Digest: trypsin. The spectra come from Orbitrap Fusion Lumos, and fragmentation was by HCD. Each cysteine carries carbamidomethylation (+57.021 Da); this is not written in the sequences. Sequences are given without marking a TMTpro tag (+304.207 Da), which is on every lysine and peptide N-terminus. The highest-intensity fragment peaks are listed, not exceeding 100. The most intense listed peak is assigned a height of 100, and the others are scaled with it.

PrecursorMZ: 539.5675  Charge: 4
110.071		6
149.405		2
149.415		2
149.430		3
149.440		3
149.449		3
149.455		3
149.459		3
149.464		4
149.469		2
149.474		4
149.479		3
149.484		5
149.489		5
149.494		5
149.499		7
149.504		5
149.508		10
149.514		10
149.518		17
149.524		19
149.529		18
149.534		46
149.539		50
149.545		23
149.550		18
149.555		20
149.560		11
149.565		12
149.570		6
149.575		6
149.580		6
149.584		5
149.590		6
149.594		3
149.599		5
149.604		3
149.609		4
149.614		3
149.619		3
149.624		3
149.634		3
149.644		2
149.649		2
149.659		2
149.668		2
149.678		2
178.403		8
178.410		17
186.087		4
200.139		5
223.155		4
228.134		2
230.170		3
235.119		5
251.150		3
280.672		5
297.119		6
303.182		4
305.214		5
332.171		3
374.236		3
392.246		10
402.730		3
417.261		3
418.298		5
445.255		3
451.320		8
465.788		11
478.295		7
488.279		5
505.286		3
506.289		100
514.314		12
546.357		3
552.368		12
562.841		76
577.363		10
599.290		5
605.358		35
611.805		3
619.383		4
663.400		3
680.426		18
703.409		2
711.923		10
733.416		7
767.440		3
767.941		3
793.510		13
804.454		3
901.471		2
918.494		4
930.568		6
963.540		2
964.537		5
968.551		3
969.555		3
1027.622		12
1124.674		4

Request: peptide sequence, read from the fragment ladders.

The neutral mass is 2154.241 Da for the 4+ precursor at m/z 539.5675.

With water plus a proton (19.018) as the starting point, the y ladder from the C-terminus reads:
y1 451.320: +432.302 = K(+304.21)
y2 552.368: +101.048 = T
y3 680.426: +128.058 = Q
y4 793.510: +113.084 = L/I
y5 930.568: +137.058 = H
y6 1027.622: +97.054 = P
y7 1124.674: +97.052 = P
Final y -> MH+: 1030.57 = a stretch of undetermined residues

b series (read from the N-terminus; start 1.007, a proton):
b1 392.246: +391.239 = S with the terminal +304.21
b2 506.289: +114.043 = N
b3 605.358: +99.069 = V
b4 733.416: +128.058 = Q
b5 804.454: +71.038 = A
b6 918.494: +114.040 = N

From b 918.494, y 1124.674 and the neutral mass: 113.09 = L/I

The peptide assignment is SNVQANLPPHIQTK, for which the calculated mass is 2154.241 Da. Note that the steps do not separate L from I.

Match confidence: 99%
Ion assignments:
451.32  y1 +K
552.37  y2 +T
680.43  y3 +Q
793.51  y4 +I
930.57  y5 +H
465.79  y5++
1027.62  y6 +P
514.31  y6++
1124.67  y7 +P
562.84  y7++
619.38  y8++ +L
711.92  y10++ +AN
392.25  b1 +S
506.29  b2 +N
605.36  b3 +V
733.42  b4 +Q
804.45  b5 +A
918.49  b6 +N
663.40  y3-NH3
703.41  y10-NH3++
767.44  y11-NH3++
488.28  b2-H2O
901.47  b6-NH3
478.30  a2
577.36  a3
186.09  internal AN
200.14  internal VQ-CO
223.16  internal HI-CO
228.13  internal VQ
235.12  internal PH
251.15  internal HI
332.17  internal PPH
445.26  internal LPPH
110.07  immonium H
305.21  cleaved tag
767.94  y11-NH3++ M+1